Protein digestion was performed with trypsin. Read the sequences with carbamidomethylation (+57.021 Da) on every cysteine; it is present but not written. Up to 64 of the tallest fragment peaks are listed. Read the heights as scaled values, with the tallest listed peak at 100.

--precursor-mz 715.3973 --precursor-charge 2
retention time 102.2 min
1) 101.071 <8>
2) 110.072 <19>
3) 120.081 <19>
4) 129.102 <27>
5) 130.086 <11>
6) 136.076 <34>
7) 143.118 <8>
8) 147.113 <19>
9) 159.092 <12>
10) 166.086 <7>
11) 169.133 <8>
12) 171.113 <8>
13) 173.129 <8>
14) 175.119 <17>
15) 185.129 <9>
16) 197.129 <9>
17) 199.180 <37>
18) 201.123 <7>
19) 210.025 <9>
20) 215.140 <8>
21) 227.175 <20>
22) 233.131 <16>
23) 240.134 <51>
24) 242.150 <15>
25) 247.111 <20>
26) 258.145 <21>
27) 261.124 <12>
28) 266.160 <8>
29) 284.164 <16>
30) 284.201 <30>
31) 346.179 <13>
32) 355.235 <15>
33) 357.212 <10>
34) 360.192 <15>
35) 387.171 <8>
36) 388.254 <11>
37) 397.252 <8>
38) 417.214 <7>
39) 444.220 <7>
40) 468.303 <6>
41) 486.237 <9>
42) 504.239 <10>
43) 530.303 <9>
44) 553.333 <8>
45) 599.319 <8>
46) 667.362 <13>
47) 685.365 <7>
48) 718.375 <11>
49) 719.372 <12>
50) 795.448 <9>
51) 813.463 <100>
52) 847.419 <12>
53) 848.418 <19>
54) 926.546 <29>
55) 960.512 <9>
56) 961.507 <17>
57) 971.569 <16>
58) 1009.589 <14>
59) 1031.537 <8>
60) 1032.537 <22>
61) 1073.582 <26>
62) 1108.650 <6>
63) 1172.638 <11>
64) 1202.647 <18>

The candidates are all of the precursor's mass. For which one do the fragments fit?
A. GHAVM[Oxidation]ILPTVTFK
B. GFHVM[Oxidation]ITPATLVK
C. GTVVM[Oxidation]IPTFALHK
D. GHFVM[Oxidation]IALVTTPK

C, that is, GTVVM[Oxidation]IPTFALHK.

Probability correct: 0.99
Peaks accounted for: 147.113 -> y1 | 397.252 -> y3 | 813.463 -> y7 | 926.546 -> y8 | 1073.582 -> y9 | 1172.638 -> y10 | 258.145 -> b3 | 357.212 -> b4 | 504.239 -> b5 | 129.102 -> y1-H2O | 130.086 -> y1-NH3 | 266.160 -> y2-H2O | 795.448 -> y7-H2O | 1108.650 -> y10-CH4SO | 240.134 -> b3-H2O | 486.237 -> b5-H2O | 553.333 -> b6-CH4SO | 599.319 -> b6-H2O | 346.179 -> int VVM[Oxidation] | 360.192 -> int VM[Oxidation]I | 417.214 -> int PTFA | 110.072 -> imm(H) | 120.081 -> imm(F)
Further peaks fit a co-eluting peptide: ILGLAIESQDAGIK (2+, m/z 714.41): 227.175 -> b2 | 388.254 -> y4 | 718.375 -> y7 | 847.419 -> y8 | 1031.537 -> y10